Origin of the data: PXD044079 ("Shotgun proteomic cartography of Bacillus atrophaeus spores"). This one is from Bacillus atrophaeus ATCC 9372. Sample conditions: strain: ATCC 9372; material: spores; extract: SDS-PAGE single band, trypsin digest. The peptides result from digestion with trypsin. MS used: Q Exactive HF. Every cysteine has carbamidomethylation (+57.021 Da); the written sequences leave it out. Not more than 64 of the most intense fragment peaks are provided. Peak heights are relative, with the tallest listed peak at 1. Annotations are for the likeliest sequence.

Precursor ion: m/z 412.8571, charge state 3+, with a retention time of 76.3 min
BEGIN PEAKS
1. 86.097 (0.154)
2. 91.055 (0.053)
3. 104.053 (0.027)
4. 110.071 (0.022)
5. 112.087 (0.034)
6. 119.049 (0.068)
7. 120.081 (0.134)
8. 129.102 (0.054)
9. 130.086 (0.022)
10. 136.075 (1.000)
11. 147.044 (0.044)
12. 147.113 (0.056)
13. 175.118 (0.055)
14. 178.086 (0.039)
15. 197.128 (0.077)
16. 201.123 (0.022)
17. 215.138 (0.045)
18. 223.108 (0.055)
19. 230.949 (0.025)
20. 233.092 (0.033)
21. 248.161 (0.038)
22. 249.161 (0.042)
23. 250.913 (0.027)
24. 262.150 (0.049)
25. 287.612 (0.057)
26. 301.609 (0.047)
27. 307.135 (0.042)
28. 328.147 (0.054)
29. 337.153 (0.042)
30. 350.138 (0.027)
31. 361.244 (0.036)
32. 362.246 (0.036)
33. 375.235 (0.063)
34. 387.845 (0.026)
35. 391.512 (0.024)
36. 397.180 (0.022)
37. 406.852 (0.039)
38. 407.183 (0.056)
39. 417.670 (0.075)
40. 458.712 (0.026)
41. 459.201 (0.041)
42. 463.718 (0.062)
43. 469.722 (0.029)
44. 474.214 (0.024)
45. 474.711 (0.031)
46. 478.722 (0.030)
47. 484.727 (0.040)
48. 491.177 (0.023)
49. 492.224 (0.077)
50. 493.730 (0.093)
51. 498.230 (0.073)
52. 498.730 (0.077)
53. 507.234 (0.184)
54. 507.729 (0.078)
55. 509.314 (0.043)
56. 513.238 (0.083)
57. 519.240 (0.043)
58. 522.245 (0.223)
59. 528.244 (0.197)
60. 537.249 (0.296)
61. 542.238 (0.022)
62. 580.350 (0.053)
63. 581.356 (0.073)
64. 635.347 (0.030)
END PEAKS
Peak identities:
86.097  imm L/I
112.087  imm R-NH3
136.075  imm Y
175.118  y1
201.123  IS internal
223.108  a2
233.092  b2-H2O
262.150  y2
375.235  y3
406.852  p-H2O+++
407.183  p-NH3+++
484.727  y8-H2O++
493.730  y8++
528.244  y9-H2O++
537.249  y9++
635.347  y5
Suggested sequence: YSALEPYISR + a calcium ion in place of two protons (+37.947 Da) (site open), very likely, 90%
Precursor neutral mass: 1235.549 Da